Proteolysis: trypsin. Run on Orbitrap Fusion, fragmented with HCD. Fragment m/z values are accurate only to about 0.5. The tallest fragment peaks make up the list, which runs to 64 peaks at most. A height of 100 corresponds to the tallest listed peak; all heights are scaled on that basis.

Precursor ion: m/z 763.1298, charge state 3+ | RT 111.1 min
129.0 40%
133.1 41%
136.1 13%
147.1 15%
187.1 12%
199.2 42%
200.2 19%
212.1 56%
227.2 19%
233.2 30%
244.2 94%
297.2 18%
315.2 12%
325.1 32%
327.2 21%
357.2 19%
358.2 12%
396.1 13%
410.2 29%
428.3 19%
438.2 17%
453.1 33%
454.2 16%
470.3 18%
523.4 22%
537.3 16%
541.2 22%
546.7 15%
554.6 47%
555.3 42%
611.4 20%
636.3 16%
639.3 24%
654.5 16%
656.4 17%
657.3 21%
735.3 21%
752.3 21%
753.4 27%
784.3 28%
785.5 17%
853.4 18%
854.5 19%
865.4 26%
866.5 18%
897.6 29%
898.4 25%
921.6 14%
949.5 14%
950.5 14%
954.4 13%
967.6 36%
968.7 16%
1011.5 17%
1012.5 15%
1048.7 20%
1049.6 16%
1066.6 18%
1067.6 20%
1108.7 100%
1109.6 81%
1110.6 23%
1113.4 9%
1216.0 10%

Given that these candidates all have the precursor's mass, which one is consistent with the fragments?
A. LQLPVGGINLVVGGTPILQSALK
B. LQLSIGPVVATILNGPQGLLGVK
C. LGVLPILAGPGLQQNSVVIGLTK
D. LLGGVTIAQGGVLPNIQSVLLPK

Answer: D
Matched b and y fragment ions: 2 for A, 4 for B, 2 for C and 17 for D.

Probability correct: 99%
Fragment assignments:
m/z 129.0: y_1-H2O
m/z 147.1: y_1
m/z 199.2: a_2
m/z 227.2: b_2
m/z 244.2: y_2
m/z 357.2: y_3
m/z 470.3: y_4
m/z 523.4: b_6-H2O
m/z 541.2: b_6
m/z 555.3: y_10(2+)
m/z 611.4: y_11(2+)
m/z 636.3: b_7-H2O
m/z 654.5: b_7
m/z 656.4: y_6
m/z 784.3: y_7
m/z 785.5: y_7 isotope
m/z 853.4: b_9
m/z 897.6: y_8
m/z 967.6: b_11
m/z 968.7: b_11 isotope
m/z 1011.5: y_9
m/z 1066.6: b_12
m/z 1108.7: y_10
m/z 1109.6: y_10 isotope